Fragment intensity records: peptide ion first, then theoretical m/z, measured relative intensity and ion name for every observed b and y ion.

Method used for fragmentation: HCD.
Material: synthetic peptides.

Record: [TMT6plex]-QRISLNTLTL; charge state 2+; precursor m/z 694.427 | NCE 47
132.102	23	y1
233.150	38	y2
358.229	31	b1
414.269	14	b5^2+
471.290	100	b6^2+
514.330	18	b2
521.814	27	b7^2+
578.356	4	b8^2+
714.446	13	b4
827.530	12	b5
941.573	27	b6
1042.621	10	b7

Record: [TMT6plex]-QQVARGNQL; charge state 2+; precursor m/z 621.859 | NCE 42
132.102	8	y1
358.229	66	b1
406.751	26	b5^2+
486.287	97	b2
492.283	22	b7^2+
556.312	24	b8^2+
585.356	100	b3
587.326	8	y5
656.393	75	b4
658.363	25	y6
757.432	29	y7
869.515	9	b6
885.490	49	y8

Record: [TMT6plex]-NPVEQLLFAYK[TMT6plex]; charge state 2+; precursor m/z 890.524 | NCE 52
344.213	100	b1
376.276	17	y1
441.266	28	b2
539.339	11	y2
540.334	16	b3
610.376	5	y3
669.377	17	b4
757.445	2	y4
797.435	10	b5
910.520	2	b6

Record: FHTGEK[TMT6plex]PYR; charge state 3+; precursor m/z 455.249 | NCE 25
175.119	6	y1
285.135	39	b2
386.182	2	b3
396.750	5	y4^2+
435.235	7	y3
465.256	2	b6^2+
489.782	20	y6^2+
540.306	100	y7^2+
595.314	2	b8^2+
608.835	3	y8^2+

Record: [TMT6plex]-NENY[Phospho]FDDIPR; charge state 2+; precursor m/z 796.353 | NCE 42
175.119	80	y1
272.172	77	y2
344.213	41	b1
385.256	100	y3
473.256	25	b2
500.283	37	y4
587.299	32	b3
615.310	3	y5
830.328	12	b4
977.397	3	b5
1092.424	7	b6
1119.451	3	y8
1207.451	15	b7

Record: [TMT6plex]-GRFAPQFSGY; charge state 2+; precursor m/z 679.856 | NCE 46
182.081	100	y1
239.103	53	y2
287.192	11	b1
326.135	8	y3
379.729	47	b5^2+
443.293	42	b2
443.758	61	b6^2+
517.293	8	b7^2+
590.361	22	b3
661.398	17	b4
698.314	11	y6
758.451	33	b5
886.510	42	b6

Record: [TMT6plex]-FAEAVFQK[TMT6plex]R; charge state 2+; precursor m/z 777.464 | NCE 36
175.119	100	y1
377.239	44	b1
448.276	28	b2
489.308	20	y6^2+
532.377	8	y2
577.318	41	b3
648.355	32	b4
660.435	6	y3
690.408	26	b8^2+
807.504	17	y4
894.492	8	b6
906.572	12	y5
977.609	29	y6
1022.551	8	b7
1106.652	12	y7
1177.689	30	y8

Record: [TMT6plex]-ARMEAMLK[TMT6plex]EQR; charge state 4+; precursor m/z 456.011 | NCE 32
175.119	16	y1
229.158	10	b2^2+
294.678	2	b3^2+
301.207	2	b1
303.178	46	y2
345.206	8	y6^3+
359.199	13	b4^2+
394.718	7	b5^2+
395.243	7	y4^2+
432.220	3	y3
451.785	17	y5^2+
460.238	8	b6^2+
463.942	27	b8^3+
506.956	100	b9^3+
516.780	3	b7^2+
517.305	21	y6^2+
549.642	29	b10^3+
552.823	33	y7^2+
617.345	13	y8^2+
682.865	11	y9^2+
695.409	1	b8^2+
919.469	1	b6

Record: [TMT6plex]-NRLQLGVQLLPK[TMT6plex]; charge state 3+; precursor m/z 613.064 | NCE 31
237.168	4	y2^2+
376.276	2	y1
456.285	1	b6^2+
473.328	23	y2
505.819	3	b7^2+
569.848	14	b8^2+
586.413	4	y3
612.898	4	y9^2+
613.398	100	b3
626.390	12	b9^2+
682.932	12	b10^2+
699.497	2	y4
1364.858	1	b10

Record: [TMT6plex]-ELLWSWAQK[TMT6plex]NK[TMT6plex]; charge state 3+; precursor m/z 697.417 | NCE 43
359.213	100	b1
376.276	24	y1
424.292	4	y3^2+
472.297	85	b2
488.321	7	y4^2+
490.319	30	y2
523.840	9	y5^2+
585.381	66	b3
616.879	6	y6^2+
660.395	8	y7^2+
753.435	8	y8^2+
771.460	17	b4
800.966	2	b9^2+
809.977	3	y9^2+
847.577	7	y3
857.988	2	b10^2+
858.492	21	b5
866.519	2	y10^2+
975.635	4	y4
1044.572	3	b6
1046.672	6	y5
1115.609	4	b7
1232.752	2	y6
1243.667	2	b8
1319.784	4	y7
1505.863	1	y8

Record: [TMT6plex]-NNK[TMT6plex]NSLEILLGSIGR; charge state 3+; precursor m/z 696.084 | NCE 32
175.119	15	y1
232.140	4	y2
344.213	6	b1
345.224	3	y3
408.261	10	b3^2+
432.257	5	y4
465.282	19	b4^2+
489.278	35	y5
508.798	30	b5^2+
565.340	33	b6^2+
602.362	33	y6
629.861	100	b7^2+
686.403	77	b8^2+
715.446	28	y7
742.945	68	b9^2+
799.488	29	b10^2+
814.998	6	y13^2+
827.998	15	b11^2+
828.530	37	y8
871.514	14	b12^2+
872.020	25	y14^2+
928.056	1	b13^2+
929.557	20	b4
956.567	19	b14^2+
957.573	37	y9
1070.657	8	y10
1157.689	6	y11
1271.732	4	y12

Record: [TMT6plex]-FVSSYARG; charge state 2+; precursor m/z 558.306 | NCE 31
232.140	8	y2
303.178	10	y3
377.239	88	b1
476.307	42	b2
520.790	100	b7^2+
553.273	13	y5
563.339	21	b3
640.305	49	y6
650.371	76	b4
739.373	74	y7
813.434	84	b5
884.472	47	b6